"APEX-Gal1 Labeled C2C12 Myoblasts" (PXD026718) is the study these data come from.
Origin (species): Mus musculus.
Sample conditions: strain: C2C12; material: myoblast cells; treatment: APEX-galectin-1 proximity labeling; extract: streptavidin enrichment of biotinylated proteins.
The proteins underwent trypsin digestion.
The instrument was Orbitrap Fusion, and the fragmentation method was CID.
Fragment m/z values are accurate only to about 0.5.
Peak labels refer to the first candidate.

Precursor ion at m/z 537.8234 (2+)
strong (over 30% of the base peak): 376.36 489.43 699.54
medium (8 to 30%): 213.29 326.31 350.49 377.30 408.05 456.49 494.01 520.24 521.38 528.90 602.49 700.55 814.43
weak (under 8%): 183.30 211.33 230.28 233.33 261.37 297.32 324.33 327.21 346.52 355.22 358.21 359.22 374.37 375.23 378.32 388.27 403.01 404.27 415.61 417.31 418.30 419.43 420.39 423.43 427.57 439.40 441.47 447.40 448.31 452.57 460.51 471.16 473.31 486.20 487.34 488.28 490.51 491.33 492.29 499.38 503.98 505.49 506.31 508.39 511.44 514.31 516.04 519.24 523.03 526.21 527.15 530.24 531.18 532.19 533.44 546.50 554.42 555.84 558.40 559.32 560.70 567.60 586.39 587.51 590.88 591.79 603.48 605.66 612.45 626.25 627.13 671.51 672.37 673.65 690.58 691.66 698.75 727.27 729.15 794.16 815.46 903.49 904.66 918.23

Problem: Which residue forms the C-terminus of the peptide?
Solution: Lysine [K].

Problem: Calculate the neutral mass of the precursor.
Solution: 1073.632 Da, i.e. (m/z − 1.00728) × 2.

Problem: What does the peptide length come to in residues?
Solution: Number of residues: 7.

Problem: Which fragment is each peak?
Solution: 376.36 is y1; 699.54 is y4; 489.43 is y2; 528.90 is prec-H2O 2+; 456.49 is y6 2+; 350.49 is y4 2+; 700.55 is y4 isotope; 814.43 is y5; 377.30 is y1 isotope; 408.05 is y5 2+; 602.49 is y3; 586.39 is b5; 815.46 is y5 isotope; 490.51 is y2 isotope; 473.31 is b4; 587.51 is b5 isotope; 603.48 is y3 isotope; 558.40 is a5; 358.21 is b3-H2O

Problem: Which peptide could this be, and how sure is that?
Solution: YPDPLIK(+229.16) [high]

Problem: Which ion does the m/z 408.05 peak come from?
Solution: The m/z 408.05 peak is y5 2+, meaning the last 5 residues (DPLIK), charge 2+.

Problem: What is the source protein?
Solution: Small ribosomal subunit protein eS4 (Rps4x, P62702), residues 149 to 155; it is shared, with other genes numbering 1.